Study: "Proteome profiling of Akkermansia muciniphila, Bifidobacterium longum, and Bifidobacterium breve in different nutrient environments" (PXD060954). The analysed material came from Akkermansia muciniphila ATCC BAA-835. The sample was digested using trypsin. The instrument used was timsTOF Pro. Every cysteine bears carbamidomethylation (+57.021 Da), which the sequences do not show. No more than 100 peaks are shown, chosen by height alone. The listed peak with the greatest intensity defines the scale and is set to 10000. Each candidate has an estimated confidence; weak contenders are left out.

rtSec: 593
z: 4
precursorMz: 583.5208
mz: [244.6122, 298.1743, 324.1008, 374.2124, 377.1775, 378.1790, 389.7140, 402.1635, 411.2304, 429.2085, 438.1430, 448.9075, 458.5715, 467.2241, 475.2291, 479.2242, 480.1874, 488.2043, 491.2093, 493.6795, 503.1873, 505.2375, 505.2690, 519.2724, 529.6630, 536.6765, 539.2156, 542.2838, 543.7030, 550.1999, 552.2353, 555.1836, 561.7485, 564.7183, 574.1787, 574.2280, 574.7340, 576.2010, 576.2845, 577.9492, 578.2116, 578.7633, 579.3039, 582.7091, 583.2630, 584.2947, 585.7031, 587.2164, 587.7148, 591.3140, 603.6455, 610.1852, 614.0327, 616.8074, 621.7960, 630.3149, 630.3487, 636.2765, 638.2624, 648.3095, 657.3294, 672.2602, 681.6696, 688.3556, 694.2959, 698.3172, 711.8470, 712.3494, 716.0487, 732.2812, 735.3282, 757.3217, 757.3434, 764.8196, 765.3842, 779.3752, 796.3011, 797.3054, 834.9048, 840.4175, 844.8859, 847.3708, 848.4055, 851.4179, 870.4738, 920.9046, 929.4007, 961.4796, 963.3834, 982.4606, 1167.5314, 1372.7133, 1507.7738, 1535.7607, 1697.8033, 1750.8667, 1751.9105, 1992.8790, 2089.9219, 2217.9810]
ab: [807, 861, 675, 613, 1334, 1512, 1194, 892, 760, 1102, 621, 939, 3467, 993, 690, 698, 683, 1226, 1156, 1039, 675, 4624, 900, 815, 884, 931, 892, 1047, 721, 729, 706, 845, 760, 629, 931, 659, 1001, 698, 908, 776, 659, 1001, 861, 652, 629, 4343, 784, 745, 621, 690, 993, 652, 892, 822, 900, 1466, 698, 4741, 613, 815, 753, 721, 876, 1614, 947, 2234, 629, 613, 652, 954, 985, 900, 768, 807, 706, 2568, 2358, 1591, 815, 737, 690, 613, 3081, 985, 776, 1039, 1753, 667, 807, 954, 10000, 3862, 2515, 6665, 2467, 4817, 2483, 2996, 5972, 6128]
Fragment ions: 1535.76 -> b15 | 2217.98 -> y20 | 2089.92 -> y18 | 636.28 -> y5 | 505.24 -> y4 | 1372.71 -> b14 | 848.41 -> b16(2+) | 1992.88 -> y17 | 1507.77 -> a15 | 796.30 -> y6 | 797.31 -> y6 isotope | 377.18 -> y3 | 488.20 -> y4-NH3 | 244.61 -> y4-NH3(2+) | 480.19 -> y7(2+) | 438.14 -> internal NYC
Best match: LGAPHGASQSRPVNYCMQDSR
Assignment confidence: 90%
Error: -4.4 ppm
Backbone bonds with an ion: 8 of 20
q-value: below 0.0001
From protein: TPM domain-containing protein (Amuc_1023, B2UQW4)
Residues: 314-334
Taxon: Akkermansia muciniphila